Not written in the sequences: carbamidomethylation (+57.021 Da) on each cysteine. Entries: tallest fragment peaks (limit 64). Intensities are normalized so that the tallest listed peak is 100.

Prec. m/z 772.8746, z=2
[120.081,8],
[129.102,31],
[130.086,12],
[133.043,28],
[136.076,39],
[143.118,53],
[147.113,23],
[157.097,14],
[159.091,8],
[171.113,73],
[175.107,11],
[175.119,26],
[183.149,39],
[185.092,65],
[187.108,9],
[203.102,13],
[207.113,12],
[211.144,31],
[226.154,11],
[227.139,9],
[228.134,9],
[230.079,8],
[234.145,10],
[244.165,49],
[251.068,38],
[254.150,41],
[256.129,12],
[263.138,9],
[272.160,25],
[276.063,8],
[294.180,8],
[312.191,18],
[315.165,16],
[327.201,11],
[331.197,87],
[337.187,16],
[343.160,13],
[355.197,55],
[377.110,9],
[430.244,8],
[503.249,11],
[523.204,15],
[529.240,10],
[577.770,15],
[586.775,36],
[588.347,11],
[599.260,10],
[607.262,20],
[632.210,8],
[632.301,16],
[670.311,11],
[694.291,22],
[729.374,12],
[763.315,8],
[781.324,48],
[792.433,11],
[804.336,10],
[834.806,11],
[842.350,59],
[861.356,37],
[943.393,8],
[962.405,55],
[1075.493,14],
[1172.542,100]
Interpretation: VATTPLTEGDGGDPSK (prob. 0.99)
Mods: none
Formula: C64H105N17O27
Mass error: -1.3 ppm
Intensity explained: 62%
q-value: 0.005
Observed mass: 1543.735 Da
Order not shown by the fragments: V1-A2, E8-G11, G12-D13
Peak assignments: y(1)-H2O (129.102), y(1)-NH3 (130.086), a(2) (143.118), y(1) (147.113), int. PS-CO (157.097), b(2) (171.113), int. TT-CO (175.107), int. PL-CO (183.149), int. PS (185.092), int. TT (203.102), int. PL (211.144), int. GDG (230.079), y(2) (234.145), a(3) (244.165), b(3)-H2O (254.150), b(3) (272.160), int. TPL-H2O (294.180), int. TPL (312.191), y(3) (331.197), b(4)-H2O (355.197), y(5) (503.249), y(11)-H2O++ (529.240), y(12)-H2O++ (577.770), y(12)++ (586.775), y(9) (861.356), y(10) (962.405), y(11) (1075.493), y(12) (1172.542)

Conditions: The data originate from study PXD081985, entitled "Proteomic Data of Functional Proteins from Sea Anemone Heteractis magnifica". The sample: organism: Heteractis magnifica; material: tentacle tissue. The enzyme used for digestion was trypsin. Instrument = Q Exactive; fragmentation = HCD.